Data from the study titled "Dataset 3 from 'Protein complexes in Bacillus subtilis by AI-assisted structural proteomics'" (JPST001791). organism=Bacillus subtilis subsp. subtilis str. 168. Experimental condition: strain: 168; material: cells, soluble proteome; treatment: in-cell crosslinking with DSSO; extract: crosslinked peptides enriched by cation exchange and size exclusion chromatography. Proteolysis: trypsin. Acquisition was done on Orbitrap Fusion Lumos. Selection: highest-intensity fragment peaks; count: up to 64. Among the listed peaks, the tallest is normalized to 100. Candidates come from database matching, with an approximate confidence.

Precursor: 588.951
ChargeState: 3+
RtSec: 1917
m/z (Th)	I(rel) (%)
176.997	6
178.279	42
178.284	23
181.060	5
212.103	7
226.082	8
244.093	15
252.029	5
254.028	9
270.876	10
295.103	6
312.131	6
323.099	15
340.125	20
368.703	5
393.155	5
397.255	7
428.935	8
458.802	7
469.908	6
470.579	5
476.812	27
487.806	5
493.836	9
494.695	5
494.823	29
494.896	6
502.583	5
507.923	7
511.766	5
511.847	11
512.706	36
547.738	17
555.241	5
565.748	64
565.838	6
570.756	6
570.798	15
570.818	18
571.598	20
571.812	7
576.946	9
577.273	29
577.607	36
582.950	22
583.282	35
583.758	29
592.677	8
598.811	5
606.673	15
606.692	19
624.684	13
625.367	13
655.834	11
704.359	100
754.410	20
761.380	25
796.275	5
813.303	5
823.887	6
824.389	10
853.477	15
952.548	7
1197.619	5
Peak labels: 397.255 = y3 +LHK | 625.367 = y5 +LD | 754.410 = y6 +E | 853.477 = y7 +V | 952.548 = y8 +V | 598.811 = y10 2+ +DE | 655.834 = y11 2+ +N | 704.359 = y12 2+ +P | 469.908 = y12 3+ | 761.380 = y13 2+ +N | 507.923 = y13 3+ | 244.093 = b2 +EN | 813.303 = b7 | 368.703 = y6-H2O 2+ | 226.082 = b2-H2O | 340.125 = b3-H2O | 796.275 = b7-NH3 | 582.950 = prec-H2O 3+ | 583.282 = prec-NH3 3+ | 555.241 = PNDEV internal
Interpretation: ENNPNDEVVELDLHK
Conf.: 0.99
Formula: C74H117N21O29
Matched intensity: 35%
Backbone bonds with an ion: 9 of 14
From protein: FMN-dependent NADH:quinone oxidoreductase 1 (azoR1, O35022)
Residues: 32-46
Species: Bacillus subtilis
Measured neutral mass: 1763.831 Da
Stretches of unproven order: E1-N2, D6-E7, L11-D12, L13-K15